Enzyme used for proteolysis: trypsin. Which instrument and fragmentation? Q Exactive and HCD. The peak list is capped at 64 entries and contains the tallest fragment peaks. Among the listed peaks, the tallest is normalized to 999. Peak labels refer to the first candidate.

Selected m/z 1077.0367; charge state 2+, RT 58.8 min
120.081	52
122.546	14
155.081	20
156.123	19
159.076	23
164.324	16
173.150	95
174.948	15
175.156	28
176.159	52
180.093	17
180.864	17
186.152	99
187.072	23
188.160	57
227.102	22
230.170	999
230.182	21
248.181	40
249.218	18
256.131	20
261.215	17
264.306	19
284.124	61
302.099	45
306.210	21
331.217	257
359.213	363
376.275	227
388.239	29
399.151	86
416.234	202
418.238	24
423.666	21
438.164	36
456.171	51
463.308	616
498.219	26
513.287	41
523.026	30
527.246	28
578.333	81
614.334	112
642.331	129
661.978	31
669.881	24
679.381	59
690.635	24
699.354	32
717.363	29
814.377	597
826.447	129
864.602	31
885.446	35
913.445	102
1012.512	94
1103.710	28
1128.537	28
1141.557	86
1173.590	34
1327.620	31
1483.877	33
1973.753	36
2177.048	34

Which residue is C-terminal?
K, that is, lysine.

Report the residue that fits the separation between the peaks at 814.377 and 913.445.
The gap equals 99.068 and corresponds to valine (V), which has a residue mass of 99.068.

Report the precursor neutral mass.
Using (m/z − 1.00728) × 2, the mass is 2152.059 Da.

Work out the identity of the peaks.
120.08: Imm-F
155.08: internal GP
159.08: internal EG-28
187.07: internal EG
227.10: internal PE
230.17: whole tag
284.12: internal GPE
302.10: internal EGD
331.22: a1
359.21: b1
376.28: y1
388.24: a2
399.15: internal PEGD
416.23: b2
463.31: y2
498.22: internal PEGDV
513.29: b3
578.33: y3
614.33: a4
642.33: b4
679.38: y4
699.35: b5
814.38: b6
826.45: y5
885.45: a7
913.45: b7
1012.51: y7
1141.56: b9
1327.62: b11

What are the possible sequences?
[TMT6plex]-EGPEGDVIDADFTDSK[TMT6plex]
Reliability: 0.99

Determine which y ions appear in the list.
y1, y2, y3, y4, y5 and y7.

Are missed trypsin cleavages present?
No.

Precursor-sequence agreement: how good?
The calculated m/z comes out at 1077.0362, for an error of +0.5 ppm.

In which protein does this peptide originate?
Stromal 70 kDa heat shock-related protein, chloroplastic (HSP70, Q02028, Pisum sativum), residues 691 to 706; the same sequence is also encoded elsewhere (other genes: 2).